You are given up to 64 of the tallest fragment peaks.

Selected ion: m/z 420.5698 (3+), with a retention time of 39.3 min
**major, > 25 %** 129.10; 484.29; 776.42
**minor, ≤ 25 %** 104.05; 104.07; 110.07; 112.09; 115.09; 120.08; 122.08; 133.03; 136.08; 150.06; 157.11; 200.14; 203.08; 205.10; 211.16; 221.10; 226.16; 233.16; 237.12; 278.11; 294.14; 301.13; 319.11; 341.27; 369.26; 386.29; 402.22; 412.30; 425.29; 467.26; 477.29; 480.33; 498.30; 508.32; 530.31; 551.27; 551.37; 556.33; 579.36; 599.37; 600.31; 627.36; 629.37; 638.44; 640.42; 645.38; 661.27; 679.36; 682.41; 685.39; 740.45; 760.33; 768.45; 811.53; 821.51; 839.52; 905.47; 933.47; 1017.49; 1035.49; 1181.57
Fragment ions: y1+ +M at 150.06 | y2+ +A at 221.10 | y5+ +KAM at 551.27 | y6+ +K at 679.36 | y7+ +P at 776.42 | b3+ +RVI at 369.26 | b4+ +D at 484.29 | y2-H2O+ at 203.08 | b2-NH3++ at 120.08 | b4-NH3+ at 467.26 | a3+ at 341.27 | int(KA) at 200.14 | int(PK) at 226.16 | int(KAMA) at 402.22 | int(PKKA) at 425.29 | int(PKKAM) at 556.33 | int(PKKAMA) at 627.36 | Imm-M at 104.05 | Imm-R-NH3 at 112.09
Putative peptide: RVIDPKKAMAM
Est. probability: 0.99
Modified residues: none
Calculated monoisotopic mass: 1258.6890 Da
Backbone bonds with an ion: 6 of 10
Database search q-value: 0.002
From protein: Heterogeneous nuclear ribonucleoprotein A/B (HNRNPAB, Q99729)
Location: 137-147
Taxon: Homo sapiens
Observed mass: 1258.688 Da
Order taken from the database: R1-I3, K7-M9

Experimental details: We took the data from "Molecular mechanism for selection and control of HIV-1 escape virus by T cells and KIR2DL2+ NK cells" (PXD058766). Species in the dataset: Homo sapiens and Human immunodeficiency virus 1. Conditions of this sample: strain: CD4.221-C*12:02; material: B lymphoblastoid cells; treatment: HIV-1 NL4-3 PolV472A infection; genotype: virus Pol V472A mutant; time: 3 days post infection; extract: HLA class I peptides (W6/32 immunoprecipitation); fraction: even fraction pool. Digestion enzyme: none used. Instrument used: Q Exactive HF.